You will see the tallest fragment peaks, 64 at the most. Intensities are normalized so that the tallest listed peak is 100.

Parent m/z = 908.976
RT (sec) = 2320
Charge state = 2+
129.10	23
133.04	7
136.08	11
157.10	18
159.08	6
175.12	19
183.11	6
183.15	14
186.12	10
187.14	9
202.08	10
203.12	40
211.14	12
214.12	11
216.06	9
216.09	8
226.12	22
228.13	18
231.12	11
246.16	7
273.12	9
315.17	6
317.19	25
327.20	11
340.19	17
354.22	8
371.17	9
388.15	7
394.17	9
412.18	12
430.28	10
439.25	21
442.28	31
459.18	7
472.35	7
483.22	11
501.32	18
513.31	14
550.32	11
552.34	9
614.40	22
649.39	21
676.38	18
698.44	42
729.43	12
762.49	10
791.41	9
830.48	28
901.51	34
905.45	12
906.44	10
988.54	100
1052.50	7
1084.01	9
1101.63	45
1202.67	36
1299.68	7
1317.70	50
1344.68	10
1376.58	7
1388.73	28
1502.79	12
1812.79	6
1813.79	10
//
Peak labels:
- y1 +R, 175.12
- y2 +A, 246.16
- y3 +A, 317.19
- y4 +I, 430.28
- y5 +A, 501.32
- y6 +I, 614.40
- y7 +D, 729.43
- y8 +T, 830.48
- y9 +A, 901.51
- y10 +S, 988.54
- y11 +L, 1101.63
- y12 +T, 1202.67
- y13 +D, 1317.70
- y14 +A, 1388.73
- y15 +N, 1502.79
- b2 +GV, 157.10
- b3 +A, 228.13
- b4 +S, 315.17
- y13-H2O, 1299.68
- b5-NH3, 412.18
- b6-NH3, 483.22
- a2, 129.10
- int(AS), 159.08
- int(SN), 202.08
- int(ASN), 273.12
- int(AIAA), 327.20
- int(SNAD), 388.15
Candidate: GVASNADTLSATDIAIAAR
Estimated confidence: secure
Modifications: none; Elemental formula: C75H129N23O29; Theoretical neutral mass: 1815.9327 Da; Matched intensity: 55%; Bond coverage: 17 of 18; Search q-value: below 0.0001; Residues whose order the peaks leave open: G1-V2

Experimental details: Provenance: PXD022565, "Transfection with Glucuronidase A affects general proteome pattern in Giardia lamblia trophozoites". The sample was prepared from Giardia duodenalis assemblage B. Experimental condition: strain: WBC6; material: trophozoites; genotype: wild type (untransfected); medium: modified TYI-S-33. Peptides were generated by digestion with trypsin. Acquired on Q Exactive HF with HCD.